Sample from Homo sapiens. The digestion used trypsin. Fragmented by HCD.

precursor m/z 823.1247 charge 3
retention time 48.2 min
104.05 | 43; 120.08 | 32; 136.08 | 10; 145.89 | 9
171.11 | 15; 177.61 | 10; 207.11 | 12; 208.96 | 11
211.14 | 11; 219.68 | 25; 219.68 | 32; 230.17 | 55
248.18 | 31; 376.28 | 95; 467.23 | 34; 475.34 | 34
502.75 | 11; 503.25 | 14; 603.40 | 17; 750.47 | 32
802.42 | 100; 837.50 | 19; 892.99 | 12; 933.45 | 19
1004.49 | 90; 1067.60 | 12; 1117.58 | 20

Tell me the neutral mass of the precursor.
Taking the proton mass 1.00728 off the m/z and then multiplying by 3 gives 2466.352 Da.

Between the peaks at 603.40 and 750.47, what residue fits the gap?
The two peaks differ by 147.07; this matches phenylalanine (F), residue mass 147.07.

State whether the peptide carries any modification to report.
Yes, the peptide bears a TMT 6/10/11-plex tag on the N-terminus and a TMT 6/10/11-plex tag on K19.

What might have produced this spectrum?
[TMT6plex]-EGTIGDMAILGITESFQVK[TMT6plex] (prob. 0.99)

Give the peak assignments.
104.05 [imm(M)], 120.08 [imm(F)], 171.11 [int(IG)], 230.17 [cleaved tag], 376.28 [y1], 475.34 [y2], 603.40 [y3], 750.47 [y4], 802.42 [b6], 837.50 [y5], 933.45 [b7], 1004.49 [b8], 1067.60 [y7], 1117.58 [b9]

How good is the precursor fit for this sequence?
Calculated m/z 823.1221 implies an error of +3.1 ppm.

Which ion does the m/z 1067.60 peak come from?
The signal at m/z 1067.60 is annotated y7: the last 7 residues (TESFQVK), charge 1+.

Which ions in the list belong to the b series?
b6, b7, b8 and b9.

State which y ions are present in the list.
y1, y2, y3, y4, y5 and y7.